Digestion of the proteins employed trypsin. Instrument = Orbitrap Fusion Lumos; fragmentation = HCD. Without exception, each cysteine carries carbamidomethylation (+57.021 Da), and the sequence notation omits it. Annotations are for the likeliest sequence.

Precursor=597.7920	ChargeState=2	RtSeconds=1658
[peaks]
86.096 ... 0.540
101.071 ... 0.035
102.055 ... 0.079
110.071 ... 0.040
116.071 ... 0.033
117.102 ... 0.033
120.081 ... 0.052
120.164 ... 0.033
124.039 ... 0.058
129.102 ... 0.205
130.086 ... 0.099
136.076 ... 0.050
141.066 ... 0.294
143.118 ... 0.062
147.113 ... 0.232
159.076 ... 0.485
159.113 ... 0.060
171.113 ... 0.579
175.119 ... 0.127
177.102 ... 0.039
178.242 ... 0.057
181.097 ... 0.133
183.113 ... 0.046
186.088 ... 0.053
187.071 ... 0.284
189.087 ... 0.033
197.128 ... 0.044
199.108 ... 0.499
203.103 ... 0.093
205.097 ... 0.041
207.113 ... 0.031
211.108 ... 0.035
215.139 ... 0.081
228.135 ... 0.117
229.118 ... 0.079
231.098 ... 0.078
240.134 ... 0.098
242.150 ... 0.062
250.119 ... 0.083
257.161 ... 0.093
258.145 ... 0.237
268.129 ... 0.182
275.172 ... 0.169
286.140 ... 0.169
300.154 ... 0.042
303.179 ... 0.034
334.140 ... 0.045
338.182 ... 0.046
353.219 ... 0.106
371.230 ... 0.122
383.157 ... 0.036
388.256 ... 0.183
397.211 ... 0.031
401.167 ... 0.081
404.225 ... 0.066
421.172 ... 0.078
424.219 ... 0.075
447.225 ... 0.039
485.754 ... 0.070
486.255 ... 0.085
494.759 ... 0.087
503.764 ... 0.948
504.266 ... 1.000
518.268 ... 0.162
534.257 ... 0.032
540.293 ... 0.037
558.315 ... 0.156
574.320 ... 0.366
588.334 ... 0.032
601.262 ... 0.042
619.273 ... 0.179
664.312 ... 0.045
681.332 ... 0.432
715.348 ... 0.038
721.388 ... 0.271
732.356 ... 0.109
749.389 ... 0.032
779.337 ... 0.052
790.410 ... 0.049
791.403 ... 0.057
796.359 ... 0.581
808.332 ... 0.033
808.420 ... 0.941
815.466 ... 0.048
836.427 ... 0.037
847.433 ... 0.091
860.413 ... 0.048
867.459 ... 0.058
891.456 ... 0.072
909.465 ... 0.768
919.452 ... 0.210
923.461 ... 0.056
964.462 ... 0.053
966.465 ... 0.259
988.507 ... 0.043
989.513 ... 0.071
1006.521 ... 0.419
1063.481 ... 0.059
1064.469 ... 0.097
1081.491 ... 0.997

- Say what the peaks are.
    175.119 y1 +R
  303.179 y2 +Q
  404.225 y3 +T
  518.268 y4 +N
  681.332 y5 +Y
  796.359 y6 +D
  966.465 y8 +GL
  1081.491 y9 +D
  229.118 b2 +ID
  286.140 b3 +G
  779.337 y6-17
  1063.481 y9-18
  1064.469 y9-17
  211.108 b2-18
  268.129 b3-18
  258.145 a3
  401.167 internal DGLD
  86.096 L/I immonium
  101.071 Q immonium
  136.076 Y immonium

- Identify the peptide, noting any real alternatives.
    IDGLDYNTQR	firm

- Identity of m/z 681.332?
  The peak at m/z 681.332 comes from y5, that is, the last 5 residues (YNTQR), charge 1+.